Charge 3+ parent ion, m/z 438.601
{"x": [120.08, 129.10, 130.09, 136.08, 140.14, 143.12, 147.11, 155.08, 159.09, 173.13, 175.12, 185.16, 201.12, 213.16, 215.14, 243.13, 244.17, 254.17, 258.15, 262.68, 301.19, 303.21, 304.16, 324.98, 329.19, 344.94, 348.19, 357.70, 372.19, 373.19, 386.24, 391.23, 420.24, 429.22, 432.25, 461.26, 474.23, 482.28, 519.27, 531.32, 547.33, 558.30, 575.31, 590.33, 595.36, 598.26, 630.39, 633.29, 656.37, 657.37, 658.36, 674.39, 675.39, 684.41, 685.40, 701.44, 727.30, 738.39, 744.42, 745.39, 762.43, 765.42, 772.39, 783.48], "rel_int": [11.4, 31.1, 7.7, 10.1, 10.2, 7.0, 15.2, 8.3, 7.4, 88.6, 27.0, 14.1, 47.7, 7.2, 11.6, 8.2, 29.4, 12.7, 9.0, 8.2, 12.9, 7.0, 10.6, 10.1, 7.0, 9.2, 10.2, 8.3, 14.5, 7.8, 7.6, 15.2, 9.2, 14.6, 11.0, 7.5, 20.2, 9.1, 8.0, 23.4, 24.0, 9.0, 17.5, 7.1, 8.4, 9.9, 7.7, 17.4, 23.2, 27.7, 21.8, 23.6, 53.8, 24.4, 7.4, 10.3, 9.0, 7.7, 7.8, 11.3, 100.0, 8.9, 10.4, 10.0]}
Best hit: IRELTAVVQ[+0.9840]KR (85%)
Formula: C57H104N18O17; Intensity explained: 12%; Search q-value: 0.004; Species: Homo sapiens; Measured neutral mass: 1312.781 Da; Stretches of unproven order: I1-T5
Annotated peaks:
* 175.12 = y1
* 303.21 = y2
* 432.25 = y3
* 531.32 = y4
* 630.39 = y5
* 701.44 = y6
* 684.41 = b6
* 783.48 = b7
* 595.36 = b5-H2O

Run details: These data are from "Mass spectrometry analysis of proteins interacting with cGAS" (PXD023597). Sample from Homo sapiens. Sample details: strain: HEK293A; material: cell lysate immunoprecipitate; extract: S-protein agarose pull-down, SDS-PAGE gel slices, trypsin digest. Enzyme used for proteolysis: trypsin. Spectra were recorded on LTQ Orbitrap Elite using HCD fragmentation.